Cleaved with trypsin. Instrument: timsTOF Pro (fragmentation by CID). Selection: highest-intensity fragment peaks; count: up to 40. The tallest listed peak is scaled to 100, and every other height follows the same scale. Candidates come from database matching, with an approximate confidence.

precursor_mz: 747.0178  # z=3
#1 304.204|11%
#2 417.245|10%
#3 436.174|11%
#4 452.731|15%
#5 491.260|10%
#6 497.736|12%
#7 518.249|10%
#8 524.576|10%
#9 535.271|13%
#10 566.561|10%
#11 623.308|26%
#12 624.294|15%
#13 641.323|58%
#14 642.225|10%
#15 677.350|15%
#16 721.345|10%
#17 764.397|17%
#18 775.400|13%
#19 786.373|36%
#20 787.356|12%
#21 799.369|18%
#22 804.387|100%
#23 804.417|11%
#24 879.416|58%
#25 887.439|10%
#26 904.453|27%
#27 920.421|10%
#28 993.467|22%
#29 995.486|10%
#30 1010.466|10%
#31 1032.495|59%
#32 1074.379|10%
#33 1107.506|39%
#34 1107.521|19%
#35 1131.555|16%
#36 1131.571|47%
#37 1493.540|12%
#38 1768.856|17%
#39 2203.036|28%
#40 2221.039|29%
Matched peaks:
- y4, 417.245
- b7-H2O, 623.308
- b7-NH3, 624.294
- b7, 641.323
- y7, 764.397
- b8-H2O, 786.373
- b8-NH3, 787.356
- y14(2+), 799.369
- b8, 804.387
- y8, 879.416
- y9, 993.467
- b10, 1032.495
- y10, 1107.506
- b11, 1131.571
Top hit: QGPTSVAYVEVNNN(+0.98)SM(+15.99)LNVGK picked at isotope +1
Conf.: moderate